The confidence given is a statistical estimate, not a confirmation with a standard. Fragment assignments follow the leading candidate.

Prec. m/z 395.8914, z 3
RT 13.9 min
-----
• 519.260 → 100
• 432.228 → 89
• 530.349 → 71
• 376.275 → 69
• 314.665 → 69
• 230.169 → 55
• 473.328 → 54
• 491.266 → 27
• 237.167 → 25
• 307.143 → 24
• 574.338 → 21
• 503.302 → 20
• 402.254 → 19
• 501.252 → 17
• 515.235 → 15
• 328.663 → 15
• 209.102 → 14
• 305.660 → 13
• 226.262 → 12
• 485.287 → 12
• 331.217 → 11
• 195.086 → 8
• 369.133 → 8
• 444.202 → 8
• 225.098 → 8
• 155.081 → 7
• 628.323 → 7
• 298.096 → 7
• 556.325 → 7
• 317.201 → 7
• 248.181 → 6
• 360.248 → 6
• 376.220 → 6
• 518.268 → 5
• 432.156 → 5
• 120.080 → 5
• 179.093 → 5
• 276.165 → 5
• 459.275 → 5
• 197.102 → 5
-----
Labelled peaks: y(1) +K[TMT6plex] = 376.28, y(2) +P = 473.33, y(2)++ = 237.17, y(3) +G = 530.35, b(1) +[TMT6plex]-S = 317.20, b(2) +D = 432.23, b(3) +S = 519.26, b(4)++ +H = 328.66, b(3)-H2O = 501.25, a(3) = 491.27, int. GP = 155.08, int. HG = 195.09, int. SH-CO = 197.10, int. SH = 225.10, cleaved tag = 230.17
Top candidate: [TMT6plex]-SDSHGPK[TMT6plex] [99%]
Formula: C45[13C]8H86N12[15N]2O16
Error: -2.7 ppm
Matched intensity: 64%
Backbone bonds with an ion: 6 of 6
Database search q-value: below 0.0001
Precursor neutral mass: 1184.652 Da
Order taken from the database: none

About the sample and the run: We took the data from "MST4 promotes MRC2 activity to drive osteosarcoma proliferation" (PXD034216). The sample comes from Homo sapiens. Experimental condition: strain: SaOS-2; material: osteosarcoma cells; tmt mix: MST4 overexpression and empty vector control, three replicates each. Digestion protease: trypsin. Instrument: Orbitrap Fusion; fragmentation: HCD.